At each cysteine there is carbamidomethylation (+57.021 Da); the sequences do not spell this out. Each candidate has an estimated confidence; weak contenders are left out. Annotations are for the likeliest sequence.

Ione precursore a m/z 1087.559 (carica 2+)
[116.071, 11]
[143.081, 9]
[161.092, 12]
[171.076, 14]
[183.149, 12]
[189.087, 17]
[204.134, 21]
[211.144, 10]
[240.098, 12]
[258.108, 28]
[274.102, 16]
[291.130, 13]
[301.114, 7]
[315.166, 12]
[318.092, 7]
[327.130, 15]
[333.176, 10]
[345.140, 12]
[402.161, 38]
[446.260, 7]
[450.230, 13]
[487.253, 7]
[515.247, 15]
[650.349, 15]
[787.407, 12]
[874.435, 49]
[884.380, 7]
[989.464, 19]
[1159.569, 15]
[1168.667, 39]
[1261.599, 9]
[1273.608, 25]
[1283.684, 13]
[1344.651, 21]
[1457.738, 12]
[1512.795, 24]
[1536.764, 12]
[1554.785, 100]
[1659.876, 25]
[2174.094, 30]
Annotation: 204.134 [y2]; 333.176 [y3]; 446.260 [y4]; 1168.667 [y10]; 1283.684 [y11]; 1512.795 [y13]; 1659.876 [y14]; 274.102 [b3]; 402.161 [b4]; 515.247 [b5]; 1261.599 [b11]; 315.166 [y3-H2O]; 487.253 [a5]; 2174.094 [precursor]; 327.130 [int(TQD-H2O)]; 345.140 [int(TQD)]
Top hit: SGEQIFTQDVRPEQLLEGK
Confidence: 99%
Chemical formula: C94H152N26O33 | Bond coverage: 10 of 18

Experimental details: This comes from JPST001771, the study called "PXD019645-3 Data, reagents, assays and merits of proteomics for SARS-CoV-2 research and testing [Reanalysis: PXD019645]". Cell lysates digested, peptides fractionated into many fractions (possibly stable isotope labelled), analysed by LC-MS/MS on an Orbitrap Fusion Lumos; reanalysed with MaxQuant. The sample: material: cells. The digestion used trypsin. Acquisition instrument: Orbitrap Fusion Lumos.